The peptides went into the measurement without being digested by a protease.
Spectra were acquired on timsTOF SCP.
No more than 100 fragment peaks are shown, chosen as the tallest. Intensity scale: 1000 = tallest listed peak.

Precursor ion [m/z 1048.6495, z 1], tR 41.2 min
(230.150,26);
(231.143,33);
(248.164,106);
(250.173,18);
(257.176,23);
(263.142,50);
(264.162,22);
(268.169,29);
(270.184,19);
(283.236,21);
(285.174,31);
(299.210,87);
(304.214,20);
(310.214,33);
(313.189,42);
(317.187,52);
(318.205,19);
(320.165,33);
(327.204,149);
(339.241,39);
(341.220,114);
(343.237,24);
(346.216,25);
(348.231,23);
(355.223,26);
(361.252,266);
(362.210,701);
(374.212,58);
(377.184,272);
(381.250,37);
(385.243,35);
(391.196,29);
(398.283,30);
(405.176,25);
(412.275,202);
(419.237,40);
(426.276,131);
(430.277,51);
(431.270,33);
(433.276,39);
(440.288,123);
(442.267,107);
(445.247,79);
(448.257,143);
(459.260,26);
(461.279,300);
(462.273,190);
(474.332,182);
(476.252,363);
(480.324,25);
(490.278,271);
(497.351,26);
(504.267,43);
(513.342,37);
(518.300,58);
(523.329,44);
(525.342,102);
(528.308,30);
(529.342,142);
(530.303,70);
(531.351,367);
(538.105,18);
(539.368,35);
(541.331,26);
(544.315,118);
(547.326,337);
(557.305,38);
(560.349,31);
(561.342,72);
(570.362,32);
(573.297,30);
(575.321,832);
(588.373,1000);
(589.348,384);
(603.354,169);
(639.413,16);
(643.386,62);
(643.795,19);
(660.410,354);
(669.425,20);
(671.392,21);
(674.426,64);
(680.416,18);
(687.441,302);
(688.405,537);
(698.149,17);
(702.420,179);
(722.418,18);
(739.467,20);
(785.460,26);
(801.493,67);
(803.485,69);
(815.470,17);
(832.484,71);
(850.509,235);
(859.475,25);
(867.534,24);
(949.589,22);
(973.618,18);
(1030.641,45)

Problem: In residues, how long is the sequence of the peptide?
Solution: Length: 10 residues.

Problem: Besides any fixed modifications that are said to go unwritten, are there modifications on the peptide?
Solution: No, there is none to report.

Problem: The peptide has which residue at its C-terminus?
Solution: Lysine (K).

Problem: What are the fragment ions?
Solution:
248.164	y(2)
361.252	y(3)
474.332	y(4)
531.351	y(5)
588.373	y(6)
687.441	y(7)
850.509	y(8)
949.589	y(9)
362.210	b(3)
461.279	b(4)
518.300	b(5)
575.321	b(6)
688.405	b(7)
801.493	b(8)
230.150	y(2)-H2O
343.237	y(3)-H2O
513.342	y(5)-H2O
570.362	y(6)-H2O
669.425	y(7)-H2O
832.484	y(8)-H2O
557.305	b(6)-H2O
547.326	a(6)
660.410	a(7)
1030.641	prec-H2O
263.142	int(VY)
320.165	int(YVG)
327.204	int(VGGI)
341.220	int(GGIL)
377.184	int(YVGG)
385.243	int(GILT)
419.237	int(VYVG)

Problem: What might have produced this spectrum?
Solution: VVYVGGILTK (confidence 0.99)

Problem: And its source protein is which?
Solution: 2-hydroxyacylsphingosine 1-beta-galactosyltransferase (UGT8, Q16880), residues 258 to 267.

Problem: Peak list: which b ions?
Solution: b3, b4, b5, b6, b7 and b8.